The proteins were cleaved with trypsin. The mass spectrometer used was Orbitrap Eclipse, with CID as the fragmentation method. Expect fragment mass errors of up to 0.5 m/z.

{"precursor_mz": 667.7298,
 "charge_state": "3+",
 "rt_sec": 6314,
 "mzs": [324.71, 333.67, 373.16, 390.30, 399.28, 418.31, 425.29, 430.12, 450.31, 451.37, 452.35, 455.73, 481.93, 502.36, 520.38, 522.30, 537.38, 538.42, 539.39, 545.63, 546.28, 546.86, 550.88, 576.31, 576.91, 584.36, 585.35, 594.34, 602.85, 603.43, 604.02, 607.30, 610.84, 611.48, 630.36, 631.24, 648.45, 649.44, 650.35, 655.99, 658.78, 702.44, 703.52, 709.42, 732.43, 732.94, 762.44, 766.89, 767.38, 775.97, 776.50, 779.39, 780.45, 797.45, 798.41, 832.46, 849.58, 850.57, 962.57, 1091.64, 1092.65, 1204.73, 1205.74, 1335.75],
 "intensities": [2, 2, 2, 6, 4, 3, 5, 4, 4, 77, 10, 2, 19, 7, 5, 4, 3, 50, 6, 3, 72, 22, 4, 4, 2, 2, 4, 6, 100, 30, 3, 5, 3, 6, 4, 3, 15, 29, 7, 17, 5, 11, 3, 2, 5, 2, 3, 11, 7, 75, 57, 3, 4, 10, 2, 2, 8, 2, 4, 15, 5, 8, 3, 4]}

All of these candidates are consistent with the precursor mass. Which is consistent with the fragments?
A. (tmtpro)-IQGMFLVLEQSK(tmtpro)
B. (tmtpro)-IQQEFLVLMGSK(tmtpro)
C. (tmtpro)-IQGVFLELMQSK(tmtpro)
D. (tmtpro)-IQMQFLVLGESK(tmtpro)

Answer: C

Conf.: 0.99
Marked peaks: 333.67 -> y3++, 390.30 -> a1, 399.28 -> y4++, 418.31 -> b1, 451.37 -> y1, 452.35 -> y1 isotope, 455.73 -> y5++, 481.93 -> b6++, 537.38 -> b7-H2O++, 538.42 -> y2, 539.39 -> y2 isotope, 546.28 -> b7++ or b2, 585.35 -> b3-H2O, 602.85 -> b8++, 603.43 -> b3, 648.45 -> y3-H2O, 649.44 -> y3-NH3, 702.44 -> b4, 703.52 -> b4 isotope, 732.43 -> b10++, 766.89 -> b11-H2O++, 775.97 -> b11++, 779.39 -> y4-H2O, 780.45 -> y4-NH3, 797.45 -> y4, 798.41 -> y4 isotope, 832.46 -> b5-NH3, 849.58 -> b5, 850.57 -> b5 isotope, 962.57 -> b6, 1091.64 -> b7, 1092.65 -> b7 isotope, 1204.73 -> b8, 1205.74 -> b8 isotope, 1335.75 -> b9